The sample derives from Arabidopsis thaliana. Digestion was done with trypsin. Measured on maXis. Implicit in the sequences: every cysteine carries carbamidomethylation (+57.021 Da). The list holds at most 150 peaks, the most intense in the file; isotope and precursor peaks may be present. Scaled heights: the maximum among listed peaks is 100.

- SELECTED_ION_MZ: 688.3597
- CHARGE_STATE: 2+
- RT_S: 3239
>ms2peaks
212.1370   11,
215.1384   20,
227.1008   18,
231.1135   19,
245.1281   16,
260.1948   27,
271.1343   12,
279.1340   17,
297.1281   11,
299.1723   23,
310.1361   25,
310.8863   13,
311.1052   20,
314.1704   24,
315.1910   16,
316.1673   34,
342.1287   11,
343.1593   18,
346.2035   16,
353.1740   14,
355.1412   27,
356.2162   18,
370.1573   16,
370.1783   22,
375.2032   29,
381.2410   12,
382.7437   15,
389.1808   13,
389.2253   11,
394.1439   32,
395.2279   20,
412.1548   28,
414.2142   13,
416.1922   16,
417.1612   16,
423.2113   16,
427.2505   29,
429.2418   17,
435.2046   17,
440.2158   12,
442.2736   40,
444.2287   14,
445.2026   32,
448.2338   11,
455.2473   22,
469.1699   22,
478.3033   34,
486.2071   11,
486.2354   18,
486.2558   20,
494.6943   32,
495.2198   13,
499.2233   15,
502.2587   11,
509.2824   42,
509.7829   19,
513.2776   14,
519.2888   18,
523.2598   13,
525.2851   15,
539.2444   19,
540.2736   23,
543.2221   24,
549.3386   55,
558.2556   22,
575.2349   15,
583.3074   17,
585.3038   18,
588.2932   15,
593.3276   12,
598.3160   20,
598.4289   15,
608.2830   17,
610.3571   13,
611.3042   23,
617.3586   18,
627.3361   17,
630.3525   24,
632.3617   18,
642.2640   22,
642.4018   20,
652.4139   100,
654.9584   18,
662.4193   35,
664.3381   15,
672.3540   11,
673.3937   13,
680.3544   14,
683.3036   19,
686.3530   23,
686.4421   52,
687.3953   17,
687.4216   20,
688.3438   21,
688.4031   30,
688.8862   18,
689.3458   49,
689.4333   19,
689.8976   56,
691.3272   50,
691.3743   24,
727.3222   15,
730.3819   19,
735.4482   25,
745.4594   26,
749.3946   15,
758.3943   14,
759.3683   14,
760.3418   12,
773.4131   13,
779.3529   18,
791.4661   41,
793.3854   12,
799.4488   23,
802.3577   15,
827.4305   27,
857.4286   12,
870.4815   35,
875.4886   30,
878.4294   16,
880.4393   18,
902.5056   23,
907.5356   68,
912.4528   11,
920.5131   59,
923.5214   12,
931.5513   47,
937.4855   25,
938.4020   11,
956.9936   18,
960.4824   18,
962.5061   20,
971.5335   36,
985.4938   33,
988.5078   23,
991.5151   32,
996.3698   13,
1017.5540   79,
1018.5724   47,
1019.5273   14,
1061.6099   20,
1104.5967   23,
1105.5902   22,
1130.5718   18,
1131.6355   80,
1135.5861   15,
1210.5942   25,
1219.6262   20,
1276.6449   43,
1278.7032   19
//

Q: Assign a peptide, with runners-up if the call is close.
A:
- VGDSPEEIAAFLK	0.99

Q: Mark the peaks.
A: [(1017.5540, "y9"), (920.5131, "y8"), (549.3386, "y5"), (1276.6449, "y12"), (509.2824, "y9++"), (791.4661, "y7"), (662.4193, "y6"), (478.3033, "y4"), (260.1948, "y2"), (902.5056, "y8-H2O"), (1104.5967, "y10"), (1105.5902, "y10 13C"), (1219.6262, "y11"), (509.7829, "y9++ 13C")]

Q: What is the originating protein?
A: Brefeldin A-inhibited guanine nucleotide-exchange protein 3 (BIG3, Q9LPC5), residues 636 to 648; the same sequence is also encoded elsewhere (other genes: 2).

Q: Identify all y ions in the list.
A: y2, y4, y5, y6, y7, y8, y9, y10, y11 and y12.

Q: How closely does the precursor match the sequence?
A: The computed m/z is 688.3588; the error is therefore +1.3 ppm.

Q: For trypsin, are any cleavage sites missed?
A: None present.